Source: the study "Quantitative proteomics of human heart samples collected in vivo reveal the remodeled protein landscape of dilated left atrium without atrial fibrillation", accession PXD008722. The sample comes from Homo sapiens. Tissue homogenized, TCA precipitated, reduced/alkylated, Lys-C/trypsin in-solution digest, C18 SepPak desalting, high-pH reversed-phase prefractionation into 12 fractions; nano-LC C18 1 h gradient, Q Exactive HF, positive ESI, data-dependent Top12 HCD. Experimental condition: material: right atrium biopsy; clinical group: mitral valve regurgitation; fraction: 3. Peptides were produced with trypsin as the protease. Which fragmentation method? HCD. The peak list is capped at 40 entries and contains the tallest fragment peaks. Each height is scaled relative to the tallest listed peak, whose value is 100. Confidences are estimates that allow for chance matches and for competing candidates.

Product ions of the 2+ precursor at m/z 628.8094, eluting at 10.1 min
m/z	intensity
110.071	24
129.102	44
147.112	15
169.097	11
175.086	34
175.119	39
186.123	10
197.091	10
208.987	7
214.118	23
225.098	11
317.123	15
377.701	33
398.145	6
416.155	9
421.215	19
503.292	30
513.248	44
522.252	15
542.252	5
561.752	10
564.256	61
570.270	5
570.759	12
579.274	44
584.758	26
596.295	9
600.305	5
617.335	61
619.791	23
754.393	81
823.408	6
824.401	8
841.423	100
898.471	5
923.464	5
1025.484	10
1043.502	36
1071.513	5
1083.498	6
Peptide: VNW(+15.99)SHNGSAIR
Reliability: fairly high, 90%
Next best: none
Modified residues: oxidation on W3
Molecular formula: C53H81N19O17
Theoretical neutral mass: 1255.6058 Da
Precursor mass error: -1.2 ppm
Cleavages seen: 7 of 10
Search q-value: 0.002
Order not shown by the fragments: G7-I10
Annotation: [(110.071, "imm(H)"), (175.119, "y1"), (186.123, "a2"), (197.091, "b2-NH3"), (214.118, "b2"), (225.098, "int(SH)"), (317.123, "int(NW(+15.99))"), (377.701, "y7++"), (421.215, "y8++"), (503.292, "y5"), (513.248, "y9-H2O++"), (522.252, "y9++"), (570.270, "y10-H2O++"), (570.759, "y10-NH3++"), (579.274, "y10++"), (600.305, "y6-NH3"), (617.335, "y6"), (754.393, "y7"), (823.408, "y8-H2O"), (824.401, "y8-NH3"), (841.423, "y8"), (1025.484, "y9-H2O"), (1043.502, "y9")]